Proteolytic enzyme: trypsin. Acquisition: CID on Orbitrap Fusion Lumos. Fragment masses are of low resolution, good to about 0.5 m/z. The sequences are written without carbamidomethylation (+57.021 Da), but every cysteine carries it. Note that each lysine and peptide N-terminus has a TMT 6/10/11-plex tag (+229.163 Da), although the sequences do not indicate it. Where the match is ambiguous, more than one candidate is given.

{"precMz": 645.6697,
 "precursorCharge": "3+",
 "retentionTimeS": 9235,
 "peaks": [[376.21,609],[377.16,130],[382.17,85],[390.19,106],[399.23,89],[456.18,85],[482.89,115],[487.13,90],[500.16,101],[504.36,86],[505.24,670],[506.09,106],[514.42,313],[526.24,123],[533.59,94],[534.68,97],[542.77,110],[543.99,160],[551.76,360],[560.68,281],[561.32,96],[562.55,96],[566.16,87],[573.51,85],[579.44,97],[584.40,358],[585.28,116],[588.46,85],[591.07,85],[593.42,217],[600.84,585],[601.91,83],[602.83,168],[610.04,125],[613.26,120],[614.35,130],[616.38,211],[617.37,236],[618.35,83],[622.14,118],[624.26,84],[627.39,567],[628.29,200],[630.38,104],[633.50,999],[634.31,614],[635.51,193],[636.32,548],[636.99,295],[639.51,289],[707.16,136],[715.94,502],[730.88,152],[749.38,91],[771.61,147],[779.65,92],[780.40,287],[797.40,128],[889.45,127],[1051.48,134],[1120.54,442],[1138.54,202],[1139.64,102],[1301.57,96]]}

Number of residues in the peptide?
12 residues in total.

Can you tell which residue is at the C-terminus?
The residue is lysine (K).

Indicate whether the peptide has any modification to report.
No, there is none to report.

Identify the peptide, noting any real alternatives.
1. LLEYTDSSYEEK [0.99]

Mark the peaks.
376.21,y1
377.16,y1 isotope
399.23,y4(2+)
456.18,b2
482.89,b6(2+)
505.24,y2
506.09,y2 isotope
526.24,b7(2+)
543.99,y7(2+)
616.38,y3-H2O
617.37,y3-NH3
618.35,y3-NH3 isotope
715.94,b10(2+)
780.40,b11(2+) or y4-NH3
797.40,y4
1051.48,b7
1120.54,b8-H2O
1138.54,b8
1139.64,b8 isotope
1301.57,b9